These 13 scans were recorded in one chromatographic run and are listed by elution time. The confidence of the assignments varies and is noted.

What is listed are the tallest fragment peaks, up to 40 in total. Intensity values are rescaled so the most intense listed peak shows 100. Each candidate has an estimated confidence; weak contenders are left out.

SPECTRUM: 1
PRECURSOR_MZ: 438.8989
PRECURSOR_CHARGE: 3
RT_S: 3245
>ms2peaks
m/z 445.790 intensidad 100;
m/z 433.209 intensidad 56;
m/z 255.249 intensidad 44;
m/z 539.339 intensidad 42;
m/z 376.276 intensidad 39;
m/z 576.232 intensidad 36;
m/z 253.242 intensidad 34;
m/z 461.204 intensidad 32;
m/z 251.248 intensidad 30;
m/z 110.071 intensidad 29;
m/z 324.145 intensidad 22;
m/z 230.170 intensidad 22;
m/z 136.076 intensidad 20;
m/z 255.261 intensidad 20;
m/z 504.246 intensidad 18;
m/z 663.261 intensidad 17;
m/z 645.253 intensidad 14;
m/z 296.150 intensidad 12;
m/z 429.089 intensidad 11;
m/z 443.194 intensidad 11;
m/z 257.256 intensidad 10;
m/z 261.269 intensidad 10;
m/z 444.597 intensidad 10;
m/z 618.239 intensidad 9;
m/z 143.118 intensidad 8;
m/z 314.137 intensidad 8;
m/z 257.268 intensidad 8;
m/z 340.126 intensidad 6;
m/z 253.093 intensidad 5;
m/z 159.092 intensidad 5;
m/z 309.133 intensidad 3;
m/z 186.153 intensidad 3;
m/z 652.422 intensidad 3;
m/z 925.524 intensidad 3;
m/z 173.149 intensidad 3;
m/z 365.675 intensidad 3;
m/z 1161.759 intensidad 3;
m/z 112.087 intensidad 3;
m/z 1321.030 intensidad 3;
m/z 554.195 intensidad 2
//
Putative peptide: HWHDSLYK[TMT6plex], 99%
Calculated monoisotopic mass: 1313.6720 Da
Backbone bonds with an ion: 6 of 7
Neutral mass: 1313.675 Da
Assigned peaks: 433.209 = a3, 539.339 = y2, 376.276 = y1, 576.232 = b4, 461.204 = b3, 110.071 = immonium H, 324.145 = b2, 230.170 = cleaved tag, 136.076 = immonium Y, 663.261 = b5, 645.253 = b5-H2O, 296.150 = a2, 443.194 = b3-H2O, 340.126 = HDS internal, 253.093 = HD internal, 159.092 = immonium W, 652.422 = y3

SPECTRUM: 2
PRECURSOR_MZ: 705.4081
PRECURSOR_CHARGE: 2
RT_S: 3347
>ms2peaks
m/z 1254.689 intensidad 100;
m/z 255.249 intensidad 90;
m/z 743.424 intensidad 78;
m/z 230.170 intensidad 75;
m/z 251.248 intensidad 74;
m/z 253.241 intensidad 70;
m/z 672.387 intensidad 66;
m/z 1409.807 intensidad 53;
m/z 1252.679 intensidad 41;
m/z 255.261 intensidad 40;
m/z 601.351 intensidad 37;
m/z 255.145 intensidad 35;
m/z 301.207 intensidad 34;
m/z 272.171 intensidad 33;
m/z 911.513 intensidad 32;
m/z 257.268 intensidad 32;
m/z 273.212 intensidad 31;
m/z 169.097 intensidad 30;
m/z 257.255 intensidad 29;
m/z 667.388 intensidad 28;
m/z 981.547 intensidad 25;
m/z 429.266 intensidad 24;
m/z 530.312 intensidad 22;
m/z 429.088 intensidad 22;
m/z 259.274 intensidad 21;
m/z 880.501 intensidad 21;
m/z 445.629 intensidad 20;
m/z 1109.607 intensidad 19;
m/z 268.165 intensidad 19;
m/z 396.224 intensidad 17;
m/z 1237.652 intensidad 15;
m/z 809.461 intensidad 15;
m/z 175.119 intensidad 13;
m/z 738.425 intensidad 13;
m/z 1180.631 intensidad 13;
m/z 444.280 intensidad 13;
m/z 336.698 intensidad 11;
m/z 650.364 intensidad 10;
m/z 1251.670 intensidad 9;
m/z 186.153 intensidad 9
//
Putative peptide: [TMT6plex]-AQTAAAPAVQPR, 99%
Calculated monoisotopic mass: 1408.7990 Da
Backbone bonds with an ion: 9 of 11
Neutral mass: 1408.802 Da
Assigned peaks: 743.424 = b6, 230.170 = cleaved tag, 672.387 = b5, 1409.807 = parent, 601.351 = b4, 255.145 = y2-NH3, 301.207 = b1, 272.171 = y2, 911.513 = b8, 273.212 = a1, 169.097 = AP internal, 667.388 = y6, 981.547 = y10, 429.266 = b2, 530.312 = b3, 880.501 = y9, 1109.607 = y11, 268.165 = PAV internal, 396.224 = PAVQ internal, 809.461 = y8, 175.119 = y1, 738.425 = y7, 650.364 = y6-NH3

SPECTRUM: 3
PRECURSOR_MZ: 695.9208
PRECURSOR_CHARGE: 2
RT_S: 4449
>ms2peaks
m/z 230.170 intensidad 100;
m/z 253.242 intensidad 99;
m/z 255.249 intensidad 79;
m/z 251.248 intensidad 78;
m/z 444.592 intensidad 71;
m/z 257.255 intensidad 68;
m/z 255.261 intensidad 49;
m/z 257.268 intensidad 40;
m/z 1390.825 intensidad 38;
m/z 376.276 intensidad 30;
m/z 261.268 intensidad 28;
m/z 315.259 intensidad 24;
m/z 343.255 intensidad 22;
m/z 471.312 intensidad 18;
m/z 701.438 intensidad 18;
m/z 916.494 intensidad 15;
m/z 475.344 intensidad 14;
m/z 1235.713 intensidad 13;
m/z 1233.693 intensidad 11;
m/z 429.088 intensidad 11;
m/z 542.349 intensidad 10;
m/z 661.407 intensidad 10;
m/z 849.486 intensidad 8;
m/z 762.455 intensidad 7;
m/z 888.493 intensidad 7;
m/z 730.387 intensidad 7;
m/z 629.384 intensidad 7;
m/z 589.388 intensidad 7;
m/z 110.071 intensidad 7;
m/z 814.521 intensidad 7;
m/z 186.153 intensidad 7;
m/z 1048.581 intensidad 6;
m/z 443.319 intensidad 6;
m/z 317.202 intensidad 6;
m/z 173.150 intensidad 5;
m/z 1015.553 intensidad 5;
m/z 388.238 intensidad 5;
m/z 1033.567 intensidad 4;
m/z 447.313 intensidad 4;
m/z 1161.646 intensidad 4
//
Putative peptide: [TMT6plex]-IQASTGEVK[TMT6plex], 99%
Calculated monoisotopic mass: 1389.8233 Da
Backbone bonds with an ion: 7 of 8
Neutral mass: 1389.827 Da
Assigned peaks: 230.170 = cleaved tag, 1390.825 = parent, 376.276 = y1, 315.259 = a1, 343.255 = b1, 471.312 = b2, 916.494 = b7, 475.344 = y2, 542.349 = b3, 661.407 = y4, 849.486 = y6, 762.455 = y5, 888.493 = a7, 629.384 = b4, 1048.581 = y8, 443.319 = a2, 1015.553 = b8

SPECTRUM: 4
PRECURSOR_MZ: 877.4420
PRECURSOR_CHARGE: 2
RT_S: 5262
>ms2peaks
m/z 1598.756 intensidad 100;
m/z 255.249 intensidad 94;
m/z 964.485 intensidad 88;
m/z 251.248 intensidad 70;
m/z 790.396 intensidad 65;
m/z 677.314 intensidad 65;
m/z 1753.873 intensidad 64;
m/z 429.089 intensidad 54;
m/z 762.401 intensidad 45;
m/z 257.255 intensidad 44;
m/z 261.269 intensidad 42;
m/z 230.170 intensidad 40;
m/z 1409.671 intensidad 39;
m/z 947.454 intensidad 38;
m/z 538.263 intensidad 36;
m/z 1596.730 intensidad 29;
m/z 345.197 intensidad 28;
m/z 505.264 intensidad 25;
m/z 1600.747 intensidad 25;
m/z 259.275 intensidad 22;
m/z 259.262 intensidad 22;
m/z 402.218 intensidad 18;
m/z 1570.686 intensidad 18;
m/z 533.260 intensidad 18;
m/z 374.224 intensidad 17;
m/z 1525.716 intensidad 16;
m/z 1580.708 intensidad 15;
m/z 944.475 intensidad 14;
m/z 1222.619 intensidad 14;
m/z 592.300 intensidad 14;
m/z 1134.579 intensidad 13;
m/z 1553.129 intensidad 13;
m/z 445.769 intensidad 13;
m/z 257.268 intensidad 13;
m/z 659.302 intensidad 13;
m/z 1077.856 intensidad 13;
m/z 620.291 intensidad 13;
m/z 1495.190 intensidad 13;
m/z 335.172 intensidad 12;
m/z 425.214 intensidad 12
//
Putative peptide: [TMT6plex]-DGMSGLPGPTGP[Oxidation]P[Oxidation]GPR, 50%; else [TMT6plex]-DGMSGLPGP[Oxidation]TGPP[Oxidation]GPR, 10%; else [TMT6plex]-DGMSGLP[Oxidation]GPTGPP[Oxidation]GPR, 5%; else [TMT6plex]-DGMSGLPGPTGPP[Oxidation]GP[Oxidation]R, 5%
Positional isomers that this scan does not fully resolve.
Neutral mass: 1752.869 Da
Assigned peaks for the first candidate: 964.485 = y10, 790.396 = b6, 677.314 = b5, 1753.873 = parent, 762.401 = a6, 230.170 = cleaved tag, 947.454 = y10-NH3, 538.263 = y5-NH3, 345.197 = b1, 505.264 = a3, 402.218 = b2, 533.260 = b3, 374.224 = a2, 944.475 = b8, 592.300 = a4, 659.302 = b5-H2O, 620.291 = b4, 425.214 = y4-NH3

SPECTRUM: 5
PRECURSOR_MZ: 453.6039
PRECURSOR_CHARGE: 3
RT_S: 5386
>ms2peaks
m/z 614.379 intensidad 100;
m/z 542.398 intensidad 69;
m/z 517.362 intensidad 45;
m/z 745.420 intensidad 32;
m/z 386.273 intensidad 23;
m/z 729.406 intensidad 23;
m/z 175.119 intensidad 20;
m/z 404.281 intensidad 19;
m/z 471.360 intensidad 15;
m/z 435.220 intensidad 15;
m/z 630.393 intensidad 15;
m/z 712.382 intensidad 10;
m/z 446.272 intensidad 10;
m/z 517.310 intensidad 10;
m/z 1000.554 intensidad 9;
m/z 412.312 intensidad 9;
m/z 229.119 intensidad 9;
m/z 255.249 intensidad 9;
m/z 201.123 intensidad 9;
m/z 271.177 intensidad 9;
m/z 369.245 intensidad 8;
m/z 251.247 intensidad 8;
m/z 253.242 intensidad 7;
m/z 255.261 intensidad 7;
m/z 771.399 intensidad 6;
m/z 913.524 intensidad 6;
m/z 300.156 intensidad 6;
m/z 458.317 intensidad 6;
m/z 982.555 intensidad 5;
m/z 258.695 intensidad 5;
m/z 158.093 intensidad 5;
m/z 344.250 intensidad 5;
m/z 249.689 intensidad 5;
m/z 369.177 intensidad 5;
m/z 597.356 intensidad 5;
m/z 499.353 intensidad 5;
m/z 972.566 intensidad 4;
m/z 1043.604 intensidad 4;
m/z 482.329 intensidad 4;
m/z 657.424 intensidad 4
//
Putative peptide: [TMT6plex]-RLN[Deamidated]DLASAIR, 99%
Calculated monoisotopic mass: 1357.7881 Da
Backbone bonds with an ion: 8 of 9
Neutral mass: 1357.790 Da
Assigned peaks: 614.379 = b3, 745.420 = y7, 386.273 = b1, 729.406 = b4, 175.119 = y1, 471.360 = a2, 630.393 = y6, 712.382 = b4-NH3, 446.272 = y4, 517.310 = y5, 1000.554 = b7, 229.119 = LN[Deamidated] internal, 201.123 = LN[Deamidated]-CO internal, 271.177 = y2-NH3, 913.524 = b6, 300.156 = DLA internal, 982.555 = b7-H2O, 158.093 = y1-NH3, 597.356 = b3-NH3, 499.353 = b2, 972.566 = a7, 482.329 = b2-NH3

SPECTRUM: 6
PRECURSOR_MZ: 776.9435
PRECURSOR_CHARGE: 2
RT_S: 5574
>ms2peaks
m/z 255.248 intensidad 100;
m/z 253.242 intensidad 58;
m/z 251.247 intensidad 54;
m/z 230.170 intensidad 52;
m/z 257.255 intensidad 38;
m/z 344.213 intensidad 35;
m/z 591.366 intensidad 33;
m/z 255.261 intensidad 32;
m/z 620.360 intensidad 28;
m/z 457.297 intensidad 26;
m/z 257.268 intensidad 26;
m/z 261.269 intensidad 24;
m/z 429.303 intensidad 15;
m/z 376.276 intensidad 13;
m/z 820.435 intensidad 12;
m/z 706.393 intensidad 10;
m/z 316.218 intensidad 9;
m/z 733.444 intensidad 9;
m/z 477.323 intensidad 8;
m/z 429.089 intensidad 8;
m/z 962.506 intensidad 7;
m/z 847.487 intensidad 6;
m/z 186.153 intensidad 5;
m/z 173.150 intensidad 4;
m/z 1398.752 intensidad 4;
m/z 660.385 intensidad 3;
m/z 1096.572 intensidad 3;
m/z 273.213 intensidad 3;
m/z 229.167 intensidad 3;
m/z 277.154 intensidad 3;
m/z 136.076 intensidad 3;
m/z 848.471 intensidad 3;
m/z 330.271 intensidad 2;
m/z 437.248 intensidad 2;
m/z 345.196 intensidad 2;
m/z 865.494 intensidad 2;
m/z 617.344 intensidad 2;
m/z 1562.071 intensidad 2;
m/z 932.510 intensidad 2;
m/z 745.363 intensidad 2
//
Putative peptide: [TMT6plex]-NLYINN[Deamidated]NTK[TMT6plex], 99%
Calculated monoisotopic mass: 1551.8663 Da
Backbone bonds with an ion: 8 of 8
Neutral mass: 1551.872 Da
Assigned peaks: 230.170 = cleaved tag, 344.213 = b1, 591.366 = y3, 620.360 = b3, 457.297 = b2, 429.303 = a2, 376.276 = y1, 820.435 = y5, 706.393 = y4, 316.218 = a1, 733.444 = b4, 477.323 = y2, 962.506 = b6, 847.487 = b5, 136.076 = immonium Y

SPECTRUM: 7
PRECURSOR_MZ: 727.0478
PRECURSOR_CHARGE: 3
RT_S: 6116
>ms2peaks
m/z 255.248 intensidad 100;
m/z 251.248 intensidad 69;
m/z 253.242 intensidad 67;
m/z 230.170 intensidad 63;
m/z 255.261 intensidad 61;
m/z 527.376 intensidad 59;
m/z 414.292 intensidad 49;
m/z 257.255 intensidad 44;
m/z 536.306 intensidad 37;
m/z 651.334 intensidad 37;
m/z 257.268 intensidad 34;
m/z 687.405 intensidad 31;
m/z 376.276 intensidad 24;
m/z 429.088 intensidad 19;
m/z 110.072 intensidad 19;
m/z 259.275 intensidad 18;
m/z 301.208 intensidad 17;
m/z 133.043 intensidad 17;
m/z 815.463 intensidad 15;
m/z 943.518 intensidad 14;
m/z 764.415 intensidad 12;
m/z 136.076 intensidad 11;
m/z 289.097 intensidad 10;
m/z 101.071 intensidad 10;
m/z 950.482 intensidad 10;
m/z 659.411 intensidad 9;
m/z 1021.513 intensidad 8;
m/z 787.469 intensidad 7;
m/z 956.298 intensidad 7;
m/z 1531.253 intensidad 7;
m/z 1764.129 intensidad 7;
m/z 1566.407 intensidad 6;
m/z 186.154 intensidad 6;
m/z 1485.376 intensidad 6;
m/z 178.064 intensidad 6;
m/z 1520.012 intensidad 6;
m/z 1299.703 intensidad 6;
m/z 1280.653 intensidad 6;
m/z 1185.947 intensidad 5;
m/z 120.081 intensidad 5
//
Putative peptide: [TMT6plex]-ALIC[Carbamidomethyl]QQTNAGELN[Deamidated]C[Carbamidomethyl]K[TMT6plex], 99%
Calculated monoisotopic mass: 2178.1179 Da
Backbone bonds with an ion: 12 of 14
Neutral mass: 2178.122 Da
Assigned peaks: 230.170 = cleaved tag, 527.376 = b3, 414.292 = b2, 536.306 = y2, 651.334 = y3, 687.405 = b4, 376.276 = y1, 301.208 = b1, 133.043 = immonium C(cam), 815.463 = b5, 943.518 = b6, 764.415 = y4, 101.071 = immonium Q, 950.482 = y6, 659.411 = a4, 1021.513 = y7, 787.469 = a5

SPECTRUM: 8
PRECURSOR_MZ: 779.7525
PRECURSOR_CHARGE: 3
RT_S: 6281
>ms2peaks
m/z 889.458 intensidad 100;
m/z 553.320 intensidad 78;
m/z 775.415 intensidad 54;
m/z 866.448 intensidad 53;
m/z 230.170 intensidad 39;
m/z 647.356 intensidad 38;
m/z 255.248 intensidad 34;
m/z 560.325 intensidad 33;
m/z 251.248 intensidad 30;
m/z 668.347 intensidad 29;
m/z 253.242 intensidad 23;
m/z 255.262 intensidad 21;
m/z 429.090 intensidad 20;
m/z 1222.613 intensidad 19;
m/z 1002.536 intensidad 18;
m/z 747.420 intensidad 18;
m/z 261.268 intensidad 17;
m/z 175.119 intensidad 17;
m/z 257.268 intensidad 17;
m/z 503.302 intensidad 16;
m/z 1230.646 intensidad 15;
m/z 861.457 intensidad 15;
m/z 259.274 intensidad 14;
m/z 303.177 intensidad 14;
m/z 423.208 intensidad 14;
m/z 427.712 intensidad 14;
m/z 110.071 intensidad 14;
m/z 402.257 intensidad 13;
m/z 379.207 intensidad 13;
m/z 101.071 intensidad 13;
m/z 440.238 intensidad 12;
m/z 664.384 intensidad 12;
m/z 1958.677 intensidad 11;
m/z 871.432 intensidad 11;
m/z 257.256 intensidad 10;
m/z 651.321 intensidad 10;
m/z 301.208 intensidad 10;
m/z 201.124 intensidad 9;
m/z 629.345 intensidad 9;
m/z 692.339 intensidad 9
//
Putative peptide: [TMT6plex]-ATTGSQNILDIQPTN[Deamidated]IHQR, 99%
Calculated monoisotopic mass: 2336.2287 Da
Backbone bonds with an ion: 16 of 18
Neutral mass: 2336.236 Da
Assigned peaks: 889.458 = b7, 553.320 = y4, 775.415 = b6, 866.448 = y7, 230.170 = cleaved tag, 647.356 = b5, 560.325 = b4, 668.347 = y5, 1222.613 = y10, 1002.536 = b8, 747.420 = a6, 175.119 = y1, 503.302 = b3, 1230.646 = b10, 861.457 = a7, 303.177 = y2, 423.208 = y3-NH3, 110.071 = immonium H, 402.257 = b2, 379.207 = IHQ internal, 101.071 = immonium Q, 440.238 = y3, 651.321 = y5-NH3, 301.208 = b1, 629.345 = b5-H2O, 692.339 = PTN[Deamidated]IHQ internal

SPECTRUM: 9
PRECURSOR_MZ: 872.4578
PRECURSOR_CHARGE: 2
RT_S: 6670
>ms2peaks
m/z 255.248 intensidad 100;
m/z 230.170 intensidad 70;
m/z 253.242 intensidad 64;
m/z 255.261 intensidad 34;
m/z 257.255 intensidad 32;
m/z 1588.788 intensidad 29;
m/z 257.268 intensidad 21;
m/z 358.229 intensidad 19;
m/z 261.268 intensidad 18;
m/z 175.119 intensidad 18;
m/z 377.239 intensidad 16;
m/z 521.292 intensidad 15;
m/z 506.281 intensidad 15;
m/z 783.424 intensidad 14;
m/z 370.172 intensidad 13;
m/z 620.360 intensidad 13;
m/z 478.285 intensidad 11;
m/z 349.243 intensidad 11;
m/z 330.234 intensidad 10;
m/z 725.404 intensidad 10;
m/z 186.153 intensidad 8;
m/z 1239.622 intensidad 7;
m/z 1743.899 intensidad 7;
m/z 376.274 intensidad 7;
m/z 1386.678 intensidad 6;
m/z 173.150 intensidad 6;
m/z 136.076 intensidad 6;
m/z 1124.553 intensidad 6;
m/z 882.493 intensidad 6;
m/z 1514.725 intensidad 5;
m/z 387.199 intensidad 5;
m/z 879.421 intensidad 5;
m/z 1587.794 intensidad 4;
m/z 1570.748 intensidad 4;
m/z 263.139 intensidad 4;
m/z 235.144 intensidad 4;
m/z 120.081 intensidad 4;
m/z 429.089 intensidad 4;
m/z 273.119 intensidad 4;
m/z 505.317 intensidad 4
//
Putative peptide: [TMT6plex]-QYVYVQAQFPDR selected as M+1, 75%; else [TMT6plex]-QYVYVQ[Deamidated]AQFPDR, 15%; else [TMT6plex]-QYVYVQAQ[Deamidated]FPDR, 10%
Either deamidation, or the instrument picked a heavier isotope.
Neutral mass: 1742.901 Da (M+1 peak)
Assigned peaks for the first candidate: 230.170 = cleaved tag, 358.229 = b1, 175.119 = y1, 521.292 = b2, 783.424 = b4, 370.172 = y3-NH3, 620.360 = b3, 330.234 = a1, 136.076 = immonium Y, 882.493 = b5, 387.199 = y3, 120.081 = immonium F, 273.119 = y2-NH3

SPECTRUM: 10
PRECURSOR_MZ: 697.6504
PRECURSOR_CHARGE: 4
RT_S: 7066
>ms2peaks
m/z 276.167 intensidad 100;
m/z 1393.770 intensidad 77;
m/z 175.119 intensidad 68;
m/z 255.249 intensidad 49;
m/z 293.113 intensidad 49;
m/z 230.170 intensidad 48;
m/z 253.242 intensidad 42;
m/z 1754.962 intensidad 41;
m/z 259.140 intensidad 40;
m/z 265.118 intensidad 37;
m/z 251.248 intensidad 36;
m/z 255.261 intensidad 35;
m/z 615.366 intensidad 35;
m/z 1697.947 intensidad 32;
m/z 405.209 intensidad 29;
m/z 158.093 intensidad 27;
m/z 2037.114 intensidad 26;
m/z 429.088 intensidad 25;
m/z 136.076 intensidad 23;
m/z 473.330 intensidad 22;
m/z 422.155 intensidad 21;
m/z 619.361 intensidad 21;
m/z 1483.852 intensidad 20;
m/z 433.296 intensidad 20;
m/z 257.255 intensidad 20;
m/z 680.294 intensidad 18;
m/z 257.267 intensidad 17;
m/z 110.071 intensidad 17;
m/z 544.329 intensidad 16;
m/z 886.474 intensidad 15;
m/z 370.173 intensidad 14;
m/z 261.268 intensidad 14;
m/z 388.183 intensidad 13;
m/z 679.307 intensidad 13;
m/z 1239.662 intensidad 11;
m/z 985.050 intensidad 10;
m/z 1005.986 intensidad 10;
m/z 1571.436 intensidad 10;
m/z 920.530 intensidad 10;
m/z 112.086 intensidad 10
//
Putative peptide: [TMT6plex]-VTNAVAPEK[TMT6plex]DVDGLTSIN[Deamidated]AGK[TMT6plex], 40%
Neutral mass: 2786.572 Da
Assigned peaks: 230.170 = cleaved tag, 1754.962 = b13, 615.366 = b4, 1697.947 = b12, 619.361 = y4, 1483.852 = b10, 433.296 = y2, 544.329 = b3, 985.050 = b15++, 920.530 = y7

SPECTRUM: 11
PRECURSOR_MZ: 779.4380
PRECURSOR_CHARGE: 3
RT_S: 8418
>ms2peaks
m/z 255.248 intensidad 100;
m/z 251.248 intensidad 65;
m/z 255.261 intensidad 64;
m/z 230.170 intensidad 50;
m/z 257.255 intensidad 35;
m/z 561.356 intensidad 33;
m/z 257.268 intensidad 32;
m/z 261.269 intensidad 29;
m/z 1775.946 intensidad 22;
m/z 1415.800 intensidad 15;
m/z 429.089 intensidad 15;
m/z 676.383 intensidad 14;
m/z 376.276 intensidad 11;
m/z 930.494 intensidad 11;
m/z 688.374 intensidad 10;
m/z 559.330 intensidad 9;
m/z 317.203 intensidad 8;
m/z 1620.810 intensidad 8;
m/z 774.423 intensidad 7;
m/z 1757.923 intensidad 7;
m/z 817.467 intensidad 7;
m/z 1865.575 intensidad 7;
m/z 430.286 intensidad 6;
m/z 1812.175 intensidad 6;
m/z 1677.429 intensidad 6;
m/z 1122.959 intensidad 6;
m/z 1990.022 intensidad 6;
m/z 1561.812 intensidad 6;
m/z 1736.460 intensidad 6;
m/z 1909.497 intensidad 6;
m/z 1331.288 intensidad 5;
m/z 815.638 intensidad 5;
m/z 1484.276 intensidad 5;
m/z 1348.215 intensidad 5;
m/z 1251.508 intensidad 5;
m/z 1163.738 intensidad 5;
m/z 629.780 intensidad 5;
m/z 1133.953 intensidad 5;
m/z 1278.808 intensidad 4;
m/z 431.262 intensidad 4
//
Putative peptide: [TMT6plex]-SIEELEK[TMT6plex]EMLN[Deamidated]GQK[TMT6plex], 90%
Calculated monoisotopic mass: 2335.2913 Da
Backbone bonds with an ion: 9 of 13
Neutral mass: 2335.292 Da
Assigned peaks: 230.170 = cleaved tag, 561.356 = y3, 1775.946 = b11, 676.383 = y4, 376.276 = y1, 930.494 = b6, 688.374 = b4, 559.330 = b3, 317.203 = b1, 774.423 = b9++, 430.286 = b2

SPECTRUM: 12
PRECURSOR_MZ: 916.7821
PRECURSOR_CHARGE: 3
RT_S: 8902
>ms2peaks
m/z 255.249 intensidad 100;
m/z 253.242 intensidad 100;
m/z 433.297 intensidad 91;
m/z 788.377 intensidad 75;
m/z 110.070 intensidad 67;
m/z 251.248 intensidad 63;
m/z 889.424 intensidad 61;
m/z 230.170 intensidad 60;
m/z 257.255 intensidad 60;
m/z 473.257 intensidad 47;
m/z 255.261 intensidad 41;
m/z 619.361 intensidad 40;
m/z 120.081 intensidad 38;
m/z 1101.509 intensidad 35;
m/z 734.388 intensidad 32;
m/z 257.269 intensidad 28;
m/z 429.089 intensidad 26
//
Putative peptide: [TMT6plex]-NEWETPDTFNPGHFLDAN[Deamidated]GK[TMT6plex], 70%
Neutral mass: 2747.324 Da
Assigned peaks: 433.297 = y2, 788.377 = b4, 110.070 = immonium H, 889.424 = b5, 230.170 = cleaved tag, 473.257 = b2, 619.361 = y4, 120.081 = immonium F, 1101.509 = b7, 734.388 = y5

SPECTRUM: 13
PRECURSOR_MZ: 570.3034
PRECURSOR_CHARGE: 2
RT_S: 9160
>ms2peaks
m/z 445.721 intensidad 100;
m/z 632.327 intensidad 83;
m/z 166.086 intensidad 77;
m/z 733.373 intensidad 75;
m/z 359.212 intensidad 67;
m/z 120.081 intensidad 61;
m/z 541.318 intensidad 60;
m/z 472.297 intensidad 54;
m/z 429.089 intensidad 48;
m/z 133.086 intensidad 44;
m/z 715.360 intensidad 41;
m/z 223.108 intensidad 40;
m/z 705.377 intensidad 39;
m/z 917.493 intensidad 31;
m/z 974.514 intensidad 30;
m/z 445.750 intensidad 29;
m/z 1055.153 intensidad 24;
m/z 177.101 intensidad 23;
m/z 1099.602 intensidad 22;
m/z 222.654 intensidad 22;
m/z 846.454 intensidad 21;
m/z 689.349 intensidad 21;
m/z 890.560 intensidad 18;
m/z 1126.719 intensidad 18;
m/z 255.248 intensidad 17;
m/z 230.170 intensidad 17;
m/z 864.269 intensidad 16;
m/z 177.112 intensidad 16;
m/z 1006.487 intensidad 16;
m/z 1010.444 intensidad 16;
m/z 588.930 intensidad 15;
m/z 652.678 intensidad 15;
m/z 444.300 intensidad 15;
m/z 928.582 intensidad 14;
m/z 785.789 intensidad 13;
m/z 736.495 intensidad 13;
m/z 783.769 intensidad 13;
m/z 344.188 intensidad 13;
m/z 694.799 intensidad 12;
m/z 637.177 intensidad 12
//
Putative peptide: [TMT6plex]-EIC[Carbamidomethyl]TLAGF, 99%
Calculated monoisotopic mass: 1138.5895 Da
Backbone bonds with an ion: 7 of 7
Neutral mass: 1138.592 Da
Assigned peaks: 632.327 = b3, 166.086 = y1, 733.373 = b4, 359.212 = b1, 120.081 = immonium F, 472.297 = b2, 715.360 = b4-H2O, 223.108 = y2, 705.377 = a4, 917.493 = b6, 974.514 = b7, 846.454 = b5, 230.170 = cleaved tag, 444.300 = a2

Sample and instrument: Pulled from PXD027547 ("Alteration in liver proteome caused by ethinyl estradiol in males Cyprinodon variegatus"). Sampled organism(s): Cyprinodon variegatus. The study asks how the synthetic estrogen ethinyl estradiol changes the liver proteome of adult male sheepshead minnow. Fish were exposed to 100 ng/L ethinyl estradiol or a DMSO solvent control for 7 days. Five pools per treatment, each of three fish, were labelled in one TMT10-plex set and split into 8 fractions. Sample details: run type: fraction series; material: liver; sex: male; TMT mix: 5 ethinyl estradiol 100 ng/L pools and 5 solvent control (DMSO) pools; time: 7 days exposure. The peptides result from digestion with trypsin. Instrument used: LTQ Orbitrap Elite.